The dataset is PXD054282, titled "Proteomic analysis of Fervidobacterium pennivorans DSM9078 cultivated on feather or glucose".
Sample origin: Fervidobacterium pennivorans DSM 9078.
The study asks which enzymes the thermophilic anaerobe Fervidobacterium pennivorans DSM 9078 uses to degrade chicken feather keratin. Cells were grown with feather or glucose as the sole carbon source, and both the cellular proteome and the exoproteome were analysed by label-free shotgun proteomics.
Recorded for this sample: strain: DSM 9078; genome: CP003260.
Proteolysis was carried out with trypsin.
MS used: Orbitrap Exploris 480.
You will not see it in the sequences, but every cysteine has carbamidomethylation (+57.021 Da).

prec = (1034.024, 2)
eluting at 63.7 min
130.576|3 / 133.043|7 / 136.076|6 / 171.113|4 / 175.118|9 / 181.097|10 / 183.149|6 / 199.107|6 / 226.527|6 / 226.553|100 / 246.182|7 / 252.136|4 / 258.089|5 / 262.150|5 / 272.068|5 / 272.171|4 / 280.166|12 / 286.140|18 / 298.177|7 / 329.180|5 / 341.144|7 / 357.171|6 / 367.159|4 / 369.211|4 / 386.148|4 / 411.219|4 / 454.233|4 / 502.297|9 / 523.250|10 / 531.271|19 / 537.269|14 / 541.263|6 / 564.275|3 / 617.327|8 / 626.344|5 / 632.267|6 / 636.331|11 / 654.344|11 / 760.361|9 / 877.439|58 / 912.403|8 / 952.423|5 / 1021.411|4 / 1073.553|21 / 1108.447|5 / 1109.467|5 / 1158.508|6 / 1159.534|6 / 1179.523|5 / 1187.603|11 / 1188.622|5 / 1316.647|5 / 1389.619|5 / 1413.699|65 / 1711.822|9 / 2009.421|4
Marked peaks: 246.182 = y2, 502.297 = y5, 617.327 = y6, 877.439 = y8, 1073.553 = y10, 1187.603 = y11, 1316.647 = y12, 1413.699 = y13, 171.113 = b2, 286.140 = b3, 454.233 = b5, 654.344 = b7, 537.269 = b6-H2O, 636.331 = b7-H2O, 181.097 = internal-PT-H2O, 199.107 = internal-PT, 280.166 = internal-PTV-H2O, 298.177 = internal-PTV, 341.144 = internal-PEN, 369.211 = internal-APTV, 632.267 = internal-PYDGAQ, 136.076 = Y immonium
Peptide matches:
1. IGDAPTVPENPVPYDGAQKV: high
Chemical formula: C92H143N23O31 | Share of listed intensity explained: 51% | Backbone bonds with an ion: 11 of 19 | From protein: Fibronectin type-III domain-containing protein (Ferpe_1845, H9UEF3) | Position in protein: 282-301 | Precursor neutral mass: 2066.033 Da